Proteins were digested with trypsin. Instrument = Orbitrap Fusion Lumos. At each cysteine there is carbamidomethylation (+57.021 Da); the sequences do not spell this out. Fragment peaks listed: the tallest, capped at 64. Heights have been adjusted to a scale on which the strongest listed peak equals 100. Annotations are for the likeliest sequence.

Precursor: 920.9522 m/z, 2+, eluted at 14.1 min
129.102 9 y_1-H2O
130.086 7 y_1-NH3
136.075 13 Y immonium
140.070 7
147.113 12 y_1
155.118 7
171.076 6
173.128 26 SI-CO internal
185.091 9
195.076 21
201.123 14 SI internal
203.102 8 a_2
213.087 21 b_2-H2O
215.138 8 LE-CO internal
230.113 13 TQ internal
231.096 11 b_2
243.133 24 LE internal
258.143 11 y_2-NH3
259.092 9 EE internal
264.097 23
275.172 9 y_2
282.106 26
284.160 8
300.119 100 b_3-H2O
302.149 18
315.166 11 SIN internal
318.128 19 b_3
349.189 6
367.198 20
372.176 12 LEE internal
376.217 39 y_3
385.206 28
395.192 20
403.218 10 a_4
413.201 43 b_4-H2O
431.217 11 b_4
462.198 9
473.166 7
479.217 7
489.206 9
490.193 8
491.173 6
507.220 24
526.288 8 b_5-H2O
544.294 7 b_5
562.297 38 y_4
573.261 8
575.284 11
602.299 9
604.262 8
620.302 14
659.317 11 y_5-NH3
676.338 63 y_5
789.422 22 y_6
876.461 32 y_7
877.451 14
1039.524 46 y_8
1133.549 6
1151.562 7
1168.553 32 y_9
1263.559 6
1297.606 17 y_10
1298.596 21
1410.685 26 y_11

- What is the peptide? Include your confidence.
  1) ETSILEEYSINWTQK [0.99]

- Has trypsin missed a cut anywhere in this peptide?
  None present.